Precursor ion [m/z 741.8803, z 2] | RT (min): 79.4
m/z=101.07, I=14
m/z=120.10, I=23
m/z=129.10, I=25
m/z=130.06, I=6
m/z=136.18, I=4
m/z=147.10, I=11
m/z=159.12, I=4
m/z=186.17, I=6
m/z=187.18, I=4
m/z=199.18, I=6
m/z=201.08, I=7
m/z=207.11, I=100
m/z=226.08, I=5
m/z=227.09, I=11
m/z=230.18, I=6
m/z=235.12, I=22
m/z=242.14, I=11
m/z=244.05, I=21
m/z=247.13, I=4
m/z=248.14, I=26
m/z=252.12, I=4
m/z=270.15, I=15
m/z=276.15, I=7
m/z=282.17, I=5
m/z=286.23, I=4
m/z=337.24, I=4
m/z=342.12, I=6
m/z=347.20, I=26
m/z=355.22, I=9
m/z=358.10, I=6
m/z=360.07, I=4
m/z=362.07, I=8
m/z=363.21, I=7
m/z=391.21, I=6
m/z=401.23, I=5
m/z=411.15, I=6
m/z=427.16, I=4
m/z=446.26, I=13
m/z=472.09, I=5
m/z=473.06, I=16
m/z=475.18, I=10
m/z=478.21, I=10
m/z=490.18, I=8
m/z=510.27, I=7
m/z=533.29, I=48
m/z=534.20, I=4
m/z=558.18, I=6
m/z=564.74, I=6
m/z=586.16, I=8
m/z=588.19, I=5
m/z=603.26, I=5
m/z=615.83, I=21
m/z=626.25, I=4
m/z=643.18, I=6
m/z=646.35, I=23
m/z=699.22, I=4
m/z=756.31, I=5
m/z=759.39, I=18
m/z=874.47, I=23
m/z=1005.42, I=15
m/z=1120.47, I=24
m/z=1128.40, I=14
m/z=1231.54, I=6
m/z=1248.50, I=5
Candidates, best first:
- SFQDMDLISVVTK (prob. 0.99)
Calculated monoisotopic mass: 1481.7436 Da
Intensity explained: 59%
Cleavages seen: 11 of 12
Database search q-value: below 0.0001
Measured neutral mass: 1481.746 Da
Residues whose order the peaks leave open: S1-F2
Fragment assignments: {"120.10": "imm(F)", "129.10": "y1-18", "147.10": "y1", "207.11": "a2", "230.18": "y2-18", "235.12": "b2", "248.14": "y2", "347.20": "y3", "446.26": "y4", "478.21": "b4", "533.29": "y5", "534.20": "y5 isotope", "615.83": "y11-18(2+)", "646.35": "y6", "759.39": "y7", "874.47": "y8", "1005.42": "y9", "1120.47": "y10", "1231.54": "y11-17", "1248.50": "y11"}

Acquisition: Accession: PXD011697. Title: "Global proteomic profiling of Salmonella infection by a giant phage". Source organism: Salmonella phage SPN3US. Conditions of this sample: material: cells; medium: M9CA medium with glucose. The enzyme used for digestion was trypsin. The experiment used Orbitrap Fusion Lumos as its mass spectrometer. Low-resolution MS/MS; allow 0.5 m/z on fragment masses.